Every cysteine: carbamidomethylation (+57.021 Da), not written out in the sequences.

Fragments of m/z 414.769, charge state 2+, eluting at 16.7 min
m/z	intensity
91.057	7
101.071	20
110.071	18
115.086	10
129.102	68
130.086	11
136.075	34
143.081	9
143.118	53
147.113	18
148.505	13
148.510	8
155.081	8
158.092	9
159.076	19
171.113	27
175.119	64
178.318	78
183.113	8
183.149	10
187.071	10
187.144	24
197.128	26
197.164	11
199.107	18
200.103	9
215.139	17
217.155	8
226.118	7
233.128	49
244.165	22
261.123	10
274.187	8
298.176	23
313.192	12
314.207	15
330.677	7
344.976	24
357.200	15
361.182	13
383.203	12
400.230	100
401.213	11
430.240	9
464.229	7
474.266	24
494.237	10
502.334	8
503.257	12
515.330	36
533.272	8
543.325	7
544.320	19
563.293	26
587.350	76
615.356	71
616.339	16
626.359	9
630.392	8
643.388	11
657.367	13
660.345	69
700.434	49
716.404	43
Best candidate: KLLEAVR
Confidence: likely
Alternatives: KIILADR (unlikely)
More than one sequence is compatible with the scan.
Annotation (first sequence): y1-NH3 158.092 | y1 175.119 | y2 274.187 | y4 474.266 | y5 587.350 | y6 700.434

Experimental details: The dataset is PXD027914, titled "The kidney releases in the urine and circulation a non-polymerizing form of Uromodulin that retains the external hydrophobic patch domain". Sample details: organism: Homo sapiens; method: Orbitrap Fusion Lumos, trypsin digest, EThcD. Proteins were digested with trypsin. The fragmentation method was HCD.